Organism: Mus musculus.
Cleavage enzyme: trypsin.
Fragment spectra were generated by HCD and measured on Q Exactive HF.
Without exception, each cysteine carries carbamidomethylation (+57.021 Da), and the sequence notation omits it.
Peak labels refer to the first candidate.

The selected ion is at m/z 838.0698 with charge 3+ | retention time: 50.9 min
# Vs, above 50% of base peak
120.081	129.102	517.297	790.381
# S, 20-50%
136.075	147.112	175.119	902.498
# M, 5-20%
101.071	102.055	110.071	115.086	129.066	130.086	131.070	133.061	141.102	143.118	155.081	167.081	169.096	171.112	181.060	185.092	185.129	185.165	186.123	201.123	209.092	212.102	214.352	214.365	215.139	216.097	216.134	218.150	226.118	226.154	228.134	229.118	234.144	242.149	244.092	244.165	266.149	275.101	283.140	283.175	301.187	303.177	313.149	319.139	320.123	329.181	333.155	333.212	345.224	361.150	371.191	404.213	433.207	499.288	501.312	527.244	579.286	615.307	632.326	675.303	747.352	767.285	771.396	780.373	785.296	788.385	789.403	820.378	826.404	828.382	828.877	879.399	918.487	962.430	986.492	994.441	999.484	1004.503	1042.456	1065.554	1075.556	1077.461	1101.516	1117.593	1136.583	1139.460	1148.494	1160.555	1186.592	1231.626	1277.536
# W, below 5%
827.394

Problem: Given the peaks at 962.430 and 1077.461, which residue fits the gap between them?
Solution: The observed gap, 115.031, agrees with the residue mass of aspartate (D), 115.027.

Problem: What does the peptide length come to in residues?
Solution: 25 amino acid residues.

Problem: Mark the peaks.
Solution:
  175.119 y1
  226.118 y3++
  579.286 y5
  790.381 y7
  962.430 y9
  1077.461 y10
  1148.494 y11
  1277.536 y12
  186.123 b2
  789.403 b9
  902.498 b10
  1065.554 b11
  1136.583 b12
  169.096 b2-NH3
  120.081 b3-H2O++
  771.396 b9-H2O
  244.092 internal ADG
  283.140 internal PNA
  371.191 internal AVEA
  102.055 imm. E
  136.075 imm. Y

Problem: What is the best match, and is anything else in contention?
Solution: KGATGATTTIYAVEADGDPNAGFER
Confidence: high